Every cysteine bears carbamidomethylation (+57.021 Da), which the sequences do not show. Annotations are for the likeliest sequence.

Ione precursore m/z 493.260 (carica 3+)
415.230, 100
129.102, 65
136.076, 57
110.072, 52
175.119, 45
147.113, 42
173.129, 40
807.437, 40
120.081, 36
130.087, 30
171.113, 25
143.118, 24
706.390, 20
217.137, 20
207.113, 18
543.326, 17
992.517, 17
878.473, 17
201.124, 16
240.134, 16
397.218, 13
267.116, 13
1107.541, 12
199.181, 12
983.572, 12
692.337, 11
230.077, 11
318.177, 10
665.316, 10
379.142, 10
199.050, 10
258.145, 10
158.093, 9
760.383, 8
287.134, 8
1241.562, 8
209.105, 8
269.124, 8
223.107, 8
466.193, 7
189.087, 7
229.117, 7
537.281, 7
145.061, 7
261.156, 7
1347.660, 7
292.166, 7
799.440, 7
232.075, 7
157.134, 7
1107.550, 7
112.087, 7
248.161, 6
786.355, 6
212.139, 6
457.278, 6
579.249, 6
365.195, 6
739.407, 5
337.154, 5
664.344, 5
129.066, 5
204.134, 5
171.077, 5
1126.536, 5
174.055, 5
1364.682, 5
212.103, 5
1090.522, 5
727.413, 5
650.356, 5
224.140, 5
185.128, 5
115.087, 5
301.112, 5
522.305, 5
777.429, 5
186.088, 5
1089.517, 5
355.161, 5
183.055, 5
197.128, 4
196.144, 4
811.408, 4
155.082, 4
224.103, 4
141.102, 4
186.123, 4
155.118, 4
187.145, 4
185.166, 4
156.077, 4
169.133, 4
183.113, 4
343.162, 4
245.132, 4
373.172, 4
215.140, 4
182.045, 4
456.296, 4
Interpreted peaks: 147.113: y1; 204.134: y2; 261.156: y3; 318.177: y4; 415.230: y5; 543.326: y6; 706.390: y7; 807.437: y8; 878.473: y9; 992.517: y10; 1107.541: y11; 1364.682: y14; 171.113: b2; 258.145: b3; 129.102: y1-H2O; 130.087: y1-NH3; 186.123: y2-H2O; 1090.522: y11-NH3; 1347.660: y14-NH3; 240.134: b3-H2O; 143.118: a2; 212.103: internal-PGG; 269.124: internal-PGGG; 287.134: internal-NAT; 301.112: internal-DNA; 343.162: internal-LDN; 373.172: internal-GSLD; 136.076: imm. Y
Top hit: IGSLDNATYKPGGGK, probability 0.99
Share of listed intensity explained: 47%

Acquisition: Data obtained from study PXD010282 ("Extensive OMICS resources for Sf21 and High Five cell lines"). Organisms in this study: Spodoptera frugiperda and Trichoplusia ni. Recorded for this sample: strain: Sf21; material: cells; extract: tryptic peptides, high pH reversed-phase prefractionated; method: MaxQuant Andromeda peak list, HCD FTMS. Digested with trypsin. Note that fragments of known charge are reported as if singly charged.